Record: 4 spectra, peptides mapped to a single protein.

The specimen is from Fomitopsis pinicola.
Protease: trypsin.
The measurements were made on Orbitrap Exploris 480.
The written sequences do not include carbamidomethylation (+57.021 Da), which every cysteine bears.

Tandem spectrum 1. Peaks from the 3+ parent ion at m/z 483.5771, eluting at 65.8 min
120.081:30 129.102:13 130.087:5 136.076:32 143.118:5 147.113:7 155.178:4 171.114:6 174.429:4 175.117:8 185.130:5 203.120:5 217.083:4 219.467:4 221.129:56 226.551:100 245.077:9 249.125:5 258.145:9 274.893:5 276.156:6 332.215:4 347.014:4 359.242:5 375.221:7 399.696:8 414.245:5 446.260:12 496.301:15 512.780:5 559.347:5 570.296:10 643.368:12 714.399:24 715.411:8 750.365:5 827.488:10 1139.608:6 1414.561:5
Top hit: TFEDELAFHIAR
Estimated confidence: 0.99
Assignments:
m/z 120.081: imm. F
m/z 175.117: y1+
m/z 221.129: a2+
m/z 249.125: b2+
m/z 359.242: y3+
m/z 414.245: y7++
m/z 496.301: y4+
m/z 643.368: y5+
m/z 714.399: y6+
m/z 827.488: y7+

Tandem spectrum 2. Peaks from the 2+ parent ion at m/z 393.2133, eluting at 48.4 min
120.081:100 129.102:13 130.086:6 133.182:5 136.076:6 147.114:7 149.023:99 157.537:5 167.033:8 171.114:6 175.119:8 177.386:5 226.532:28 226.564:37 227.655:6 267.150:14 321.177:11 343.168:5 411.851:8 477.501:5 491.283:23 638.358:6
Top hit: FFGLSSK
Estimated confidence: 0.95
Assignments:
m/z 120.081: imm. F
m/z 129.102: y1-H2O+
m/z 130.086: y1-NH3+
m/z 147.114: y1+
m/z 171.114: internal-GL
m/z 267.150: a2+
m/z 321.177: y3+
m/z 491.283: y5+
m/z 638.358: y6+

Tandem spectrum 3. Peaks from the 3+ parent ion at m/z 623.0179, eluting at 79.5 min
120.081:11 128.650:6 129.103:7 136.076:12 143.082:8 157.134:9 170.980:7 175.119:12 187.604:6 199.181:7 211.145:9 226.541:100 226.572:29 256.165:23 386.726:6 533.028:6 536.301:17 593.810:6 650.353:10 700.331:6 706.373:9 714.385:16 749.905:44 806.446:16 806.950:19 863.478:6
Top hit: AALLAQLDALDIDRVNR
Estimated confidence: 0.99
Assignments:
m/z 143.082: b2+
m/z 175.119: y1+
m/z 256.165: b3+
m/z 386.726: y6++
m/z 536.301: y9++
m/z 593.810: y10++
m/z 650.353: y11++
m/z 714.385: y12++
m/z 749.905: y13++
m/z 806.446: y14++
m/z 806.950: y14++ 13C

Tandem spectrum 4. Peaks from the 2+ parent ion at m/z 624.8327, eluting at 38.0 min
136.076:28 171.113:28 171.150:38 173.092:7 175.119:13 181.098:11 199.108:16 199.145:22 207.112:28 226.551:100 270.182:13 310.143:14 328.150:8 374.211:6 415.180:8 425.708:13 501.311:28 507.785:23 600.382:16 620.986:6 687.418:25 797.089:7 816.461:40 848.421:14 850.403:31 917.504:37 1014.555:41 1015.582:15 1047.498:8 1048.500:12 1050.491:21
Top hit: AYPTESVGVVAR
Estimated confidence: 0.99
Assignments:
m/z 136.076: imm. Y
m/z 171.113: internal-VA
m/z 171.150: internal-VV-CO
m/z 175.119: y1+
m/z 181.098: internal-PT-H2O
m/z 199.108: internal-PT
m/z 199.145: internal-VV
m/z 207.112: a2+
m/z 270.182: internal-VVA
m/z 310.143: internal-PTE-H2O
m/z 328.150: internal-PTE
m/z 415.180: internal-PTES
m/z 501.311: y5+
m/z 507.785: y10++
m/z 600.382: y6+
m/z 687.418: y7+
m/z 816.461: y8+
m/z 917.504: y9+
m/z 1014.555: y10+

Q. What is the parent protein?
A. UDP-N-acetylglucosamine diphosphorylase (FOMPIDRAFT_1150677, S8DVN1, Fomitopsis schrenkii).

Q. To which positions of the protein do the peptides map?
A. AALLAQLDALDIDRVNR (31-47), FFGLSSK (185-191), AYPTESVGVVAR (292-303), TFEDELAFHIAR (353-364).

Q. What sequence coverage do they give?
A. 48 of 491 residues; coverage 10%.